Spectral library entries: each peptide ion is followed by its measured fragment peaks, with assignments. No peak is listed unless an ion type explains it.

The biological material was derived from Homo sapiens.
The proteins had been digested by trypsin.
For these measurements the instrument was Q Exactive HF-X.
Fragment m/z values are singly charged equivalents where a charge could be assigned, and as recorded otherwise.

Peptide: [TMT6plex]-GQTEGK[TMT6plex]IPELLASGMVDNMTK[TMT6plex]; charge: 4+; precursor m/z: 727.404
104.053 20 immonium M
227.103 16 internal PE
230.077 6 internal DN
230.170 51 intact tag
340.187 13 internal IPE
376.276 49 y1
477.324 74 y2
608.364 17 y3
820.408 11 y5-NH3
837.435 23 y5
1059.620 41 b6
1144.709 20 a7
1172.705 100 b7
1370.807 10 a9
1398.801 90 b9
1483.891 12 a10
1511.885 92 b10
1596.974 7 a11
1624.970 52 b11
1696.007 27 b12
1765.030 7 b13-H2O
1783.040 15 b13
1822.050 24 b14-H2O
1840.062 43 b14
1971.101 9 b15
Confidence: 99%